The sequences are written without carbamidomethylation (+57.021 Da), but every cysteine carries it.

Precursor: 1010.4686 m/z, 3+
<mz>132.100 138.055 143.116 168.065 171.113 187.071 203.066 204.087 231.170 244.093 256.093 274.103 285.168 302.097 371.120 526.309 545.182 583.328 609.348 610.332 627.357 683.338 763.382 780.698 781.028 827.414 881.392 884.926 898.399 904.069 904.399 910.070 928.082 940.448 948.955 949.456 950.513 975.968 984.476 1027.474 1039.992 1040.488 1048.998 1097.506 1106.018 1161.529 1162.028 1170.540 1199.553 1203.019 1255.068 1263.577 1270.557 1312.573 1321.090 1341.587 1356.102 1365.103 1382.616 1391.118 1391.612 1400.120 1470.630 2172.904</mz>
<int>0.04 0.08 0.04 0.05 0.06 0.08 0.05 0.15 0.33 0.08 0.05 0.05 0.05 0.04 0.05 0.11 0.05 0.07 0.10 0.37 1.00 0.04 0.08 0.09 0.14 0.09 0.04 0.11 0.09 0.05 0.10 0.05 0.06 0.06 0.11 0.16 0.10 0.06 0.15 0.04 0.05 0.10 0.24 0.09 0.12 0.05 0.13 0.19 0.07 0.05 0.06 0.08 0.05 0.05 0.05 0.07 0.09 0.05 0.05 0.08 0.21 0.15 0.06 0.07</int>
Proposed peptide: QRQLTPPEGSSKSEQDQAENEGEDSAVL [99%]
Monoisotopic mass: 3028.3857 Da
Mass error: -0.6 ppm
Precursor neutral mass: 3028.384 Da
Peptide ends: one end was not made by the enzyme
Order not shown by the fragments: Q1-R2, Q3-L4, P6-E8, G9-E14, G22-E23, S25-A26
Interpreted peaks: y1 = 132.100, int. AV = 171.113, int. EG = 187.071, int. DS = 203.066, y2 = 231.170, int. QD = 244.093, int. EGS-H2O = 256.093, int. EGS = 274.103, b2 = 285.168, int. GED = 302.097, b4 = 526.309, b5-H2O = 609.348, b5-NH3 = 610.332, b5 = 627.357, b14++ = 763.382, b15++ = 827.414, b16++ = 884.926, b17-NH3++ = 940.448, b17++ = 948.955, b17++ iso1 = 949.456, b8 = 950.513, b18-NH3++ = 975.968, b18++ = 984.476, b19-H2O++ = 1039.992, b19-NH3++ = 1040.488, b19++ = 1048.998, b20-NH3++ = 1097.506, b20++ = 1106.018, b21-H2O++ = 1161.529, b21-NH3++ = 1162.028, b21++ = 1170.540, b23-NH3++ = 1255.068, b23++ = 1263.577, b24-NH3++ = 1312.573, b24++ = 1321.090, b25-NH3++ = 1356.102, b26-H2O++ = 1391.118, b26-NH3++ = 1391.612, b26++ = 1400.120

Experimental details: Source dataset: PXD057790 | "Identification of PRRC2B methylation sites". Sample organism: Homo sapiens. The proteins underwent chymotrypsin digestion. Mass spectrometer Q Exactive, fragmentation HCD.